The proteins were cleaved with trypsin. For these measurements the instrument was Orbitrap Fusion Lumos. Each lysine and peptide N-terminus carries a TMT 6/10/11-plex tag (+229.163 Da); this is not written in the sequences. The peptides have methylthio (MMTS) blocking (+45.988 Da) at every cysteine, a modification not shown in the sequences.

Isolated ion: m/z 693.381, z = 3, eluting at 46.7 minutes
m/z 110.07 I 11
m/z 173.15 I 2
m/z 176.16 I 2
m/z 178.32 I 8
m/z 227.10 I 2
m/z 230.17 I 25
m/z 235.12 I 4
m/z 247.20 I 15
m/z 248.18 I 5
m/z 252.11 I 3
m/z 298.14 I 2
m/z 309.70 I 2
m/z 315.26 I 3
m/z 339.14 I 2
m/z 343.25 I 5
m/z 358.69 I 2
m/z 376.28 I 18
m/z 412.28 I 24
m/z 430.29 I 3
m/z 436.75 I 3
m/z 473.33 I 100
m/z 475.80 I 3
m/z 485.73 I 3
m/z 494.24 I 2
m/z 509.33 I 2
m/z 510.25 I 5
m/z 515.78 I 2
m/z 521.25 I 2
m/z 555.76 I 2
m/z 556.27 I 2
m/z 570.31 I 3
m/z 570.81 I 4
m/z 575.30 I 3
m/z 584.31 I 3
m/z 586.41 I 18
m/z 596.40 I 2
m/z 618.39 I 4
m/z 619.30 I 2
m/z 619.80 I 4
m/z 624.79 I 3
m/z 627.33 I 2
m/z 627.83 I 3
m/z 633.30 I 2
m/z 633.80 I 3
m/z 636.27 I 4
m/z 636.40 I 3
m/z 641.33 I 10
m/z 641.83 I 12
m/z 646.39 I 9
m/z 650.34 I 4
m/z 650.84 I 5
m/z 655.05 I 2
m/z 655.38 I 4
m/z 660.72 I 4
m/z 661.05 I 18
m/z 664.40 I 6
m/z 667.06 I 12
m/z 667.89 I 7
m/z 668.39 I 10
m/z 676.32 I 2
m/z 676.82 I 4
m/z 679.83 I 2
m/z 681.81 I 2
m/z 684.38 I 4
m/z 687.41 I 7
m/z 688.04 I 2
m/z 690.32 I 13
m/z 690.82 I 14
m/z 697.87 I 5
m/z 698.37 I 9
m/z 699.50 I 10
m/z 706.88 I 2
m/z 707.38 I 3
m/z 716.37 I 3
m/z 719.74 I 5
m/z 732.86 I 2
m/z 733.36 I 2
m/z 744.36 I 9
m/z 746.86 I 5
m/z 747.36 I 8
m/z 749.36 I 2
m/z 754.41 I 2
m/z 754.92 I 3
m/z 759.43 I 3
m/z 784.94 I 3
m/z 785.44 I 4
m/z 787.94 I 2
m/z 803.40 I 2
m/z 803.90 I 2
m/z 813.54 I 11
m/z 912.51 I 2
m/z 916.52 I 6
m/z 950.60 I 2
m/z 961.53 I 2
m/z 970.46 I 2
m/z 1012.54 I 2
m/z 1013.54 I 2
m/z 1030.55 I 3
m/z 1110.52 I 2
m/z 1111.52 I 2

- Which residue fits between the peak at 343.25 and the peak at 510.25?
  Observed 167.00, residue mass 167.00, matched to serine (S) with phosphorylation.

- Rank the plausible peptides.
  LS(+79.97)PHPEASHNLLPK
Assignment confidence: 0.99

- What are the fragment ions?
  {"110.07": "Imm-H", "227.10": "int PE", "230.17": "whole tag", "235.12": "int PH", "252.11": "int HN", "298.14": "int PEA", "315.26": "a1", "339.14": "int SHN", "343.25": "b1", "376.28": "y1", "412.28": "b2-98", "436.75": "b6-98^2+", "473.33": "y2", "475.80": "y6^2+", "485.73": "b6^2+", "509.33": "b3-98", "510.25": "b2", "515.78": "b8-98^2+", "521.25": "b7^2+", "555.76": "b8-18^2+", "556.27": "b8-18^2+ isotope", "584.31": "b9-98^2+", "586.41": "y3", "633.30": "b9^2+", "633.80": "b9^2+ isotope", "636.27": "int PEASHN", "641.33": "b10-98^2+", "641.83": "b10-98^2+ isotope", "646.39": "b4-98", "660.72": "parent-98^3+", "667.89": "y10^2+", "668.39": "y10^2+ isotope", "690.32": "b10^2+", "690.82": "b10^2+ isotope", "697.87": "b11-98^2+", "698.37": "b11-98^2+ isotope", "699.50": "y4", "716.37": "a4", "744.36": "b4", "746.86": "b11^2+", "747.36": "b11^2+ isotope", "754.41": "b12-98^2+", "754.92": "b12-98^2+ isotope", "784.94": "y12^2+", "785.44": "y12^2+ isotope", "803.40": "b12^2+", "803.90": "b12^2+ isotope", "813.54": "y5", "950.60": "y6", "970.46": "b6", "1030.55": "b8-98", "1110.52": "b8-18", "1111.52": "b8-18 isotope"}